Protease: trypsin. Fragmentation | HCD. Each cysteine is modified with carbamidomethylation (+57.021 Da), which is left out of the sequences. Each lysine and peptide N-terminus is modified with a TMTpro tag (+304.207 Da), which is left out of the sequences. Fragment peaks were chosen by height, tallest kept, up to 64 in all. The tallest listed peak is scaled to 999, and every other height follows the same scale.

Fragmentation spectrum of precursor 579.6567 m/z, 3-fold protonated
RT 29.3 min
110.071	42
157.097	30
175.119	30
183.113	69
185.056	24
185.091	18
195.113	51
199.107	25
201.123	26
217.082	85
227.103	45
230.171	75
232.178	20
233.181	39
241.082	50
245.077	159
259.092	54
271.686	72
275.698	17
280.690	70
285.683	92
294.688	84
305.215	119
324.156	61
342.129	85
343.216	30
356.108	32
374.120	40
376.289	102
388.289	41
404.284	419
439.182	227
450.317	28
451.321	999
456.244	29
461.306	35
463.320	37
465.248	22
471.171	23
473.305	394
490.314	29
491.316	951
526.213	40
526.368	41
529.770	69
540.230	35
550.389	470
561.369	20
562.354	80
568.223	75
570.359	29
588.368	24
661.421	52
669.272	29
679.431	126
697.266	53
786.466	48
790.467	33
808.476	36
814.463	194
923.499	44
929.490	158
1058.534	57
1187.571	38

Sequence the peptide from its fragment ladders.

From precursor m/z 579.6567 and charge 3+, the neutral mass comes to 1735.948 Da.

The y ladder begins at 19.018 (water plus a proton) and is read from the C-terminus:
y1 451.321: +432.303 = K(+304.21)
y2 550.389: +99.068 = V
y3 679.431: +129.042 = E
y4 808.476: +129.045 = E
y5 923.499: +115.023 = D
Spacing between the final y ion and MH+: 813.46 = an unassigned stretch

In the b series, reading runs from the N-terminus and begins at a proton (1.007):
b1 404.284: +403.277 = V with the terminal +304.21
b2 491.316: +87.032 = S
b3 588.368: +97.052 = P
b5 814.463: +226.095 = a gap (could be E + P, in either order)
b6 929.490: +115.027 = D
b7 1058.534: +129.044 = E
b8 1187.571: +129.037 = E
Step from the last b ion to MH+ less water: 531.37 = a gap (could be K(+304.21) + V, in either order)

The steps fix VSP<226.095>DEEVK, where a mass stands for residues that they leave open.

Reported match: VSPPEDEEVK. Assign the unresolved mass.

PE accounts for the 226.095 gap (calc. 226.095).
Total: 1735.949 Da calculated, 1735.948 Da from the precursor.

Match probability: 99%
Interpreted peaks: 451.321 = y1 | 550.389 = y2 | 275.698 = y2++ | 679.431 = y3 | 808.476 = y4 | 923.499 = y5 | 404.284 = b1 | 491.316 = b2 | 588.368 = b3 | 814.463 = b5 | 929.490 = b6 | 1058.534 = b7 | 1187.571 = b8 | 661.421 = y3-H2O | 790.467 = y4-H2O | 473.305 = b2-H2O | 570.359 = b3-H2O | 376.289 = a1 | 463.320 = a2 | 786.466 = a5 | 157.097 = internal-SP-CO | 185.091 = internal-SP | 195.113 = internal-PP | 199.107 = internal-PE-CO | 217.082 = internal-ED-CO | 227.103 = internal-PE | 241.082 = internal-EE-H2O | 245.077 = internal-ED | 259.092 = internal-EE | 324.156 = internal-PPE | 342.129 = internal-PED | 356.108 = internal-EDE-H2O | 374.120 = internal-EDE | 439.182 = internal-PPED | 471.171 = internal-PEDE | 568.223 = internal-PPEDE | 697.266 = internal-PPEDEE | 305.215 = tag ion